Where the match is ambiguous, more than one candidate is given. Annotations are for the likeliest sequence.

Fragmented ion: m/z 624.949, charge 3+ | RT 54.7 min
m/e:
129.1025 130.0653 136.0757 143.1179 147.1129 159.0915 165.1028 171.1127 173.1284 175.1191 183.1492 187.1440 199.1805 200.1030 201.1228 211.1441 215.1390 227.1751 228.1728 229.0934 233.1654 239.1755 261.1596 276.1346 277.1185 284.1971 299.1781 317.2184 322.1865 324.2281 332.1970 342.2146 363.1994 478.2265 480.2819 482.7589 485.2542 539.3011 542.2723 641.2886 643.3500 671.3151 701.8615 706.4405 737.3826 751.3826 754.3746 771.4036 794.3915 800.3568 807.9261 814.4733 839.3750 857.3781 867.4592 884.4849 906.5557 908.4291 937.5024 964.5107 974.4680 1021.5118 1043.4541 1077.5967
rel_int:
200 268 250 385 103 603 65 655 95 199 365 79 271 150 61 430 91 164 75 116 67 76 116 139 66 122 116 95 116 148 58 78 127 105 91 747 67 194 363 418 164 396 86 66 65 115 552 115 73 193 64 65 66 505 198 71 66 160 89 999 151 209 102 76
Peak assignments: {"Y immonium": 136.0757, "a2": 143.1179, "W immonium": 159.0915, "b2": 171.1127, "y1": 175.1191, "y2": 322.1865, "y3": 485.2542, "y4": 542.2723, "y5": 671.3151, "y6": 800.3568, "y7-H2O": 839.3750, "y7": 857.3781, "y8": 1043.4541}
Suggested sequence: VANSWGTNWGEEGYFR
ID confidence: 0.99
Mods: none
Formula: C85H113N23O26
Share of listed intensity explained: 31%
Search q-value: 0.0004
Protein match: SMB domain-containing protein (PSYICH_LOCUS1891, A0A9P0CIX3)
Location: 404-419
Species: Psylliodes chrysocephalus
Order taken from the database: V1-A2, N3-N8

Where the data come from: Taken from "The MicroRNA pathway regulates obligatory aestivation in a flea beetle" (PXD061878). The sample was sourced from Psylliodes chrysocephalus. Experimental condition: material: whole body, adult females (pool of 4). The protease here was trypsin. Run on Q Exactive, fragmented with HCD.